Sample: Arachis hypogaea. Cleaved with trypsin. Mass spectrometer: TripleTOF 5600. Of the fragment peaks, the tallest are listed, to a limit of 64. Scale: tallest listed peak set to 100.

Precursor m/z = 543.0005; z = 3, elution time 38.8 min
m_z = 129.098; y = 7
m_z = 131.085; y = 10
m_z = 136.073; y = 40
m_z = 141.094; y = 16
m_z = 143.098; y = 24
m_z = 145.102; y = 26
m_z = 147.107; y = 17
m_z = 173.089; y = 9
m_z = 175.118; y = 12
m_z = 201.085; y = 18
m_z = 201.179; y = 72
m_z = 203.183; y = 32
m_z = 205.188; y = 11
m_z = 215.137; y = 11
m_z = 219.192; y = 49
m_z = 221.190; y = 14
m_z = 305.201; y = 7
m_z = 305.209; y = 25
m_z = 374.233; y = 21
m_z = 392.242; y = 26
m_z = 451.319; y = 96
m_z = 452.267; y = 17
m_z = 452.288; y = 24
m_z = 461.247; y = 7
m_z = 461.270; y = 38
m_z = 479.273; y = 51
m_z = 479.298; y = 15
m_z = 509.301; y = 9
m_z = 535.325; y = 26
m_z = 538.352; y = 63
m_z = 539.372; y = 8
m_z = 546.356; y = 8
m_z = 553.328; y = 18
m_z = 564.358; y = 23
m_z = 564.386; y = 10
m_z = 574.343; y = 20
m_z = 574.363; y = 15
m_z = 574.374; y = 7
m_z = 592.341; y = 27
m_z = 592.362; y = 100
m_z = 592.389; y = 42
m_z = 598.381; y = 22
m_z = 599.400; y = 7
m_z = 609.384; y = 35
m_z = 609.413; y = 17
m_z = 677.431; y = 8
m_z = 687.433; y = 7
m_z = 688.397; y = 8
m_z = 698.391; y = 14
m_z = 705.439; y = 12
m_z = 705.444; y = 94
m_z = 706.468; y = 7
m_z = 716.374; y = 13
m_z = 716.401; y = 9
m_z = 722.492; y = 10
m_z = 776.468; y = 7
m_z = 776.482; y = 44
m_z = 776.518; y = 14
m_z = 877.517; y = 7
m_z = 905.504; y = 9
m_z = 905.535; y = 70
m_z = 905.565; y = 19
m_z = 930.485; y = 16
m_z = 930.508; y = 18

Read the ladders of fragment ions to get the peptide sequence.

Given a precursor m/z of 543.0005 and a charge of 3+, the neutral mass equals 1625.980 Da.

y series, C-terminal end first, starting from the mass of water plus a proton (19.018):
y1 451.319: +432.301 = K(+304.21)
y2 538.352: +87.033 = S
y3 609.384: +71.032 = A
How far from the last y ion to MH+? 1017.60 = a gap that this step does not resolve

Series: b; read from: N-terminus; start: a proton (1.007):
b1 392.242: +391.235 = S with the terminal +304.21
b2 479.273: +87.031 = S
b3 592.362: +113.089 = L/I
b4 705.444: +113.082 = L/I
b5 776.482: +71.038 = A
b6 905.535: +129.053 = E

b 905.535 plus y 609.384 differs from the neutral mass plus two protons by 113.08 = L/I

The match is (itraq8)-SSLLAELASK(itraq8) (calculated mass 1625.981 Da). Note that the steps do not separate L from I.

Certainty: 99%
Annotated peaks: 201.085 = AE internal, 305.201 = y3++, 392.242 = b1+, 451.319 = y1+, 461.270 = b2-H2O+, 479.273 = b2+, 538.352 = y2+, 564.358 = a3+, 574.343 = b3-H2O+, 592.362 = b3+, 609.384 = y3+, 687.433 = b4-H2O+, 705.444 = b4+, 776.482 = b5+, 905.535 = b6+